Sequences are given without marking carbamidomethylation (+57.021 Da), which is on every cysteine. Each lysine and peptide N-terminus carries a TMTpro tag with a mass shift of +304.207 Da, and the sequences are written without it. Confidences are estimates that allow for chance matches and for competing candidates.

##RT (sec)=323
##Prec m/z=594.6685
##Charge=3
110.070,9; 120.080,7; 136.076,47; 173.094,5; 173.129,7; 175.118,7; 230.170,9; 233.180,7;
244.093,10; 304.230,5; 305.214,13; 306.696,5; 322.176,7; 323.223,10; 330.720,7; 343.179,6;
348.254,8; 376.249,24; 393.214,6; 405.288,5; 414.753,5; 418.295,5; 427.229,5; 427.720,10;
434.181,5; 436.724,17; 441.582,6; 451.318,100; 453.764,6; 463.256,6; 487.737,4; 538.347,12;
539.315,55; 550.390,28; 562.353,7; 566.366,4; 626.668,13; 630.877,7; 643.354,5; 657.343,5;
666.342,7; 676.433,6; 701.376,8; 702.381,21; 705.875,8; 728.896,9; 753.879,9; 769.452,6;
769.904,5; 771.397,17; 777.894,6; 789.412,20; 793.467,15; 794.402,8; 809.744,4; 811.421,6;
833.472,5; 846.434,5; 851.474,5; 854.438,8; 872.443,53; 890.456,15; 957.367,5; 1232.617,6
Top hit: AYYSTVDQVK
P(correct): 99%
Could also be: none
PTMs: only the fixed ones; Molecular formula: C69[13C]14H130N14[15N]4O24; Theoretical neutral mass: 1780.9856 Da; Intensity explained: 56%; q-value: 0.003; Protein match: Ceruloplasmin (CP, P00450); Protein positions: 878-887; Protein's organism: Homo sapiens; Measured neutral mass: 1780.984 Da; Cleavage: one end was not made by the enzyme
Explained peaks: immonium Y = 136.08; int DQ = 244.09; whole tag = 305.21; a1 = 348.25; b1 = 376.25; y1 = 451.32; b2 = 539.32; y2 = 550.39; b3 = 702.38; b4-H2O = 771.40; b4 = 789.41; y4 = 793.47; b5-H2O = 872.44; b5 = 890.46; b8 = 1232.62

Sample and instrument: The biological source of the sample is Homo sapiens. Experimental condition: run type: fraction series; material: spinal cord tissue; extract: high-pH reversed-phase peptide fraction; fraction: 86. Digested with trypsin. These are HCD spectra acquired on Orbitrap Astral.